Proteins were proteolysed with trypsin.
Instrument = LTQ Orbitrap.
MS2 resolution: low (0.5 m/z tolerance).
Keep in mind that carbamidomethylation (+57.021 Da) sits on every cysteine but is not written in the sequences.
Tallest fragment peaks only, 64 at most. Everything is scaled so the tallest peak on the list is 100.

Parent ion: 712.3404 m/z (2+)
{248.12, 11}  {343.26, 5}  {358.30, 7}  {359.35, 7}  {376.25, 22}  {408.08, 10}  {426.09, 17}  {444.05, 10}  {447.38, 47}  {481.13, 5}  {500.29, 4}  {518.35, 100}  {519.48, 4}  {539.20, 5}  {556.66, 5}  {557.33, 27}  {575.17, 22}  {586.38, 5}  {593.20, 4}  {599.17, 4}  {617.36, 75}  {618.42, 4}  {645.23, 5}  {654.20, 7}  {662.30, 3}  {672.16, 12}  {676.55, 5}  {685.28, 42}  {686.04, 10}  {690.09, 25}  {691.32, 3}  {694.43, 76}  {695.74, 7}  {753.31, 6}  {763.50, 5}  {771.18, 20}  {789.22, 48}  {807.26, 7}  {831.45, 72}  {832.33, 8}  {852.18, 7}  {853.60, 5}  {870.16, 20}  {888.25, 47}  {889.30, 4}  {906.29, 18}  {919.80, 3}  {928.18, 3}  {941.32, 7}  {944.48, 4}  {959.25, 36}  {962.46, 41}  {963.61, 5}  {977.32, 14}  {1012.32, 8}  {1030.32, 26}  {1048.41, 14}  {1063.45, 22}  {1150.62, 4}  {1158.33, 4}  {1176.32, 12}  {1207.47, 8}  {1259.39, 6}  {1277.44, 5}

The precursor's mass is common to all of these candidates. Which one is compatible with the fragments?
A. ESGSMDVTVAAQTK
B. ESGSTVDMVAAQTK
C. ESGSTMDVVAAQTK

C, that is, ESGSTMDVVAAQTK.

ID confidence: 99%
Explained peaks:
248.12: y2
376.25: y3
447.38: y4
518.35: y5
617.36: y6
831.45: y8
962.46: y9
1063.45: y10
1150.62: y11
1207.47: y12
593.20: b6
807.26: b8
906.29: b9
977.32: b10
1048.41: b11
1176.32: b12
1277.44: b13
358.30: y3-H2O
500.29: y5-H2O
599.17: y6-H2O
944.48: y9-H2O
343.26: b4-H2O
444.05: b5-H2O
575.17: b6-H2O
690.09: b7-H2O
789.22: b8-H2O
888.25: b9-H2O
959.25: b10-H2O
1030.32: b11-H2O
1158.33: b12-H2O
1259.39: b13-H2O
519.48: y5 iso1
618.42: y6 iso1
832.33: y8 iso1
889.30: b9-H2O iso1
963.61: y9 iso1